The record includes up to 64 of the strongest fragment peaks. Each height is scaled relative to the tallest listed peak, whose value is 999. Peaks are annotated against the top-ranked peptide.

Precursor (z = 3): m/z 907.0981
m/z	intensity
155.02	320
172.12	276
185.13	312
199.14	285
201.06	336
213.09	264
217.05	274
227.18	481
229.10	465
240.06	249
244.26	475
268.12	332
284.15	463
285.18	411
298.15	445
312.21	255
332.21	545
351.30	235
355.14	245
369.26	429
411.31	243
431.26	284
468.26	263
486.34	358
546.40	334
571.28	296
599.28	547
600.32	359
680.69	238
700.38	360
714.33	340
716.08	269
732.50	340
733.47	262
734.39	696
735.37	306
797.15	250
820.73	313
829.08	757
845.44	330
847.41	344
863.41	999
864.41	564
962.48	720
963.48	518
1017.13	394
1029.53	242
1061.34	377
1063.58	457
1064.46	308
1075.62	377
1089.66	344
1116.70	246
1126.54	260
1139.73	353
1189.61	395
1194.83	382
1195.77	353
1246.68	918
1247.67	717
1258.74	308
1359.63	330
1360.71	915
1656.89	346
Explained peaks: 863.41 is y7; 1246.68 is y11; 1360.71 is b13; 829.08 is y15++; 962.48 is y8; 1247.67 is y11 iso1; 734.39 is y6; 864.41 is y7 iso1; 599.28 is b6; 332.21 is b3; 963.48 is y8 iso1; 284.15 is y2; 1063.58 is b10; 1189.61 is y10; 1194.83 is y22++; 1061.34 is y19++; 1075.62 is y9; 700.38 is b7; 486.34 is b5; 1656.89 is y15; 546.40 is y4; 1359.63 is y12; 1064.46 is b10 iso1; 735.37 is y6 iso1; 571.28 is a6; 199.14 is b2-H2O; 431.26 is y3; 217.05 is b2; 716.08 is y13++; 468.26 is b5-H2O; 797.15 is y22+++; 411.31 is b4-H2O; 680.69 is y12++ or b13++
Top candidate: ICDPGLTSFEPEALGNLVEGMDFHK
Probability: 0.99
Mods: none
Formula: C120H183N29O39S2
Mass error: +2.0 ppm
Explained intensity: 59%
Cleavages seen: 17 of 24
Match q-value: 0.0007

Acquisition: The sample originates from Mus musculus. The sample: strain: C57BL/6J; material: sciatic nerve myelin fraction (pooled nerves); extract: myelin isolated by sucrose gradient ultracentrifugation. For digestion, trypsin was used. Precursors were fragmented using HCD; instrument: Orbitrap Fusion Lumos. Fragment tolerance: 0.5 m/z.